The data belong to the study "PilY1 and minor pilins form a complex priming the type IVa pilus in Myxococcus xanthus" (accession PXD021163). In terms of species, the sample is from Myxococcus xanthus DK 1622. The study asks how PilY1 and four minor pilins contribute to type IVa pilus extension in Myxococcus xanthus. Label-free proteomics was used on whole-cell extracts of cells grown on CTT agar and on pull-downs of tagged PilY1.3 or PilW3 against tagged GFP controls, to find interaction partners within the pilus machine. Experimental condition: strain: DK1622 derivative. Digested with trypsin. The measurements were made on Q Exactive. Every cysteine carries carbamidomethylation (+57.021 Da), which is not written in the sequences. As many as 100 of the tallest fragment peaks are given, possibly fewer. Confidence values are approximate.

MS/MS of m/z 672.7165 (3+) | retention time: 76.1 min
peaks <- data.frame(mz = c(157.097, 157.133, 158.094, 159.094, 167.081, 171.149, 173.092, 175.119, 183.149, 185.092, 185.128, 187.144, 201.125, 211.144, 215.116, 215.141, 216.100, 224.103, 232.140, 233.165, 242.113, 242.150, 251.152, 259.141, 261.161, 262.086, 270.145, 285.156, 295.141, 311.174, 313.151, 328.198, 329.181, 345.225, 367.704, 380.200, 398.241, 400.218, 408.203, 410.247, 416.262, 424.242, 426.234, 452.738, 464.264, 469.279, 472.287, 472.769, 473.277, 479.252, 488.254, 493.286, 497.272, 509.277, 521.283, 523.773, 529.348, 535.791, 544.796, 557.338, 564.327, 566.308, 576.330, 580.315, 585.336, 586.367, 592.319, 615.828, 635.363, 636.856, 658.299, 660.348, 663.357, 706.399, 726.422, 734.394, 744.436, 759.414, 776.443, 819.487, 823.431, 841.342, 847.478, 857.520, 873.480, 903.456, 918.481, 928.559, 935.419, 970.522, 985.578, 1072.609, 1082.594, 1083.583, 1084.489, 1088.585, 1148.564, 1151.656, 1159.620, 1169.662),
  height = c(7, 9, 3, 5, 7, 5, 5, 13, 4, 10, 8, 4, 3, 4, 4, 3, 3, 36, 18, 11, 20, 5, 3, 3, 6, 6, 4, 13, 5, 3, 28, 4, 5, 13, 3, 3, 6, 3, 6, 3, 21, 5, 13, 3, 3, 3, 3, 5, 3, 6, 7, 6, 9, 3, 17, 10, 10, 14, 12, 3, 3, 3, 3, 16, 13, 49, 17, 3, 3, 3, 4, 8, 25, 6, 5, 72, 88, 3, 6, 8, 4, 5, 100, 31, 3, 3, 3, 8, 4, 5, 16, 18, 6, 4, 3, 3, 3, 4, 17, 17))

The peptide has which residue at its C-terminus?
The residue is arginine (R).

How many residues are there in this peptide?
The peptide has 23 residues.

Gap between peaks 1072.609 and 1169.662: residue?
A residue mass of 97.053, that of proline (P), matches the observed gap of 97.053.

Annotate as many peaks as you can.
[(157.097, "PS-28 internal"), (157.133, "LA-28 internal"), (158.094, "y1-17"), (167.081, "PS-18 internal"), (175.119, "y1"), (183.149, "LP-28 internal"), (185.092, "PS internal"), (185.128, "LA internal"), (211.144, "LP internal"), (215.116, "y2-17"), (216.100, "SGA internal"), (224.103, "PSG-18 internal"), (232.140, "y2"), (242.113, "PSG internal"), (242.150, "GAL internal"), (251.152, "HL internal"), (313.151, "PSGA internal"), (328.198, "y3-17"), (329.181, "SGAL internal"), (345.225, "y3"), (367.704, "b9^2+"), (408.203, "b5"), (416.262, "y4"), (424.242, "b10^2+"), (426.234, "PSGAL internal"), (472.769, "b11^2+"), (493.286, "a6"), (497.272, "PSGALA internal"), (521.283, "b6"), (529.348, "y5"), (535.791, "b13-18^2+"), (544.796, "b13^2+"), (564.327, "a7"), (576.330, "y13-18^2+"), (580.315, "b14^2+"), (585.336, "y13^2+"), (586.367, "y6"), (592.319, "b7"), (635.363, "a8"), (636.856, "b15^2+"), (663.357, "b8"), (706.399, "a9"), (726.422, "y8-18"), (734.394, "b9"), (744.436, "y8"), (819.487, "a10"), (847.478, "b10"), (857.520, "y9"), (928.559, "y10"), (985.578, "y11"), (1072.609, "y12"), (1088.585, "b13"), (1151.656, "y13-18"), (1159.620, "b14"), (1169.662, "y13")]

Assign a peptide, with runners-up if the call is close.
* AGAAHLAAALPSGALASGLAIGR, secure